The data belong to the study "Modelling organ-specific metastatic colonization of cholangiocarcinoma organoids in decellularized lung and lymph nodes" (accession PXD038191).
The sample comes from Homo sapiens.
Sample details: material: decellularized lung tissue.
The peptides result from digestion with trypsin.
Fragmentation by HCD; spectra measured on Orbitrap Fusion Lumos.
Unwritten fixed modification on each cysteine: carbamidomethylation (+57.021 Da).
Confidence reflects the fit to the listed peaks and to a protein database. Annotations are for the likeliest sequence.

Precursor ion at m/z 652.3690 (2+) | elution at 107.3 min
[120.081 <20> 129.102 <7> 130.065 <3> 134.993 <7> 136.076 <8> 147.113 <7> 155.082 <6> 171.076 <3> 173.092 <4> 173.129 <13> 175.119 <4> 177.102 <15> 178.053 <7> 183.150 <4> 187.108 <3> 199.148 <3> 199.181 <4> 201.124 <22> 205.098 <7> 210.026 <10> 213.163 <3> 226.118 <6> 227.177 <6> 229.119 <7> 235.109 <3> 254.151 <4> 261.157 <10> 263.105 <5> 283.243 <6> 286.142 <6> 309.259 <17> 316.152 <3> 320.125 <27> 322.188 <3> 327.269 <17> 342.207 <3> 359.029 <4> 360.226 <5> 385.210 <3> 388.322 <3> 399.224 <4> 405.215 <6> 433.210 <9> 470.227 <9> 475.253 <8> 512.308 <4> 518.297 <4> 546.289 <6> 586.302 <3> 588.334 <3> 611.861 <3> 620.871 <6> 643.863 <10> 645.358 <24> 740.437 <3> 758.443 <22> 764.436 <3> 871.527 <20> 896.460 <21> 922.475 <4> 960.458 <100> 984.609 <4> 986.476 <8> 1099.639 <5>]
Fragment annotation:
mz,ion
147.11,y1+ +K
261.16,y2+ +N
360.23,y3+ +V
475.25,y4+ +D
588.33,y5+ +L
645.36,y6+ +G
758.44,y7+ +L
871.53,y8+ +L
984.61,y9+ +I
1099.64,y10+ +D
205.10,b2+ +GF
320.13,b3+ +D
433.21,b4+ +I
546.29,b5+ +L
129.10,y1-H2O+
740.44,y7-H2O+
177.10,a2+
405.22,a4+
518.30,a5+
286.14,internal GLD
385.21,internal GLDV
399.22,internal LGLD
120.08,imm(F)
ID: GFDILLGLDVNK [99%]
Modifications: none
Molecular formula: C60H98N14O18
Precursor mass error: +3.9 ppm
Explained intensity: 38%
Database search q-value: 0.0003
Protein: Collagen alpha-1(XXI) chain (COL21A1, Q96P44)
Observed mass: 1302.723 Da
Stretches of unproven order: G1-F2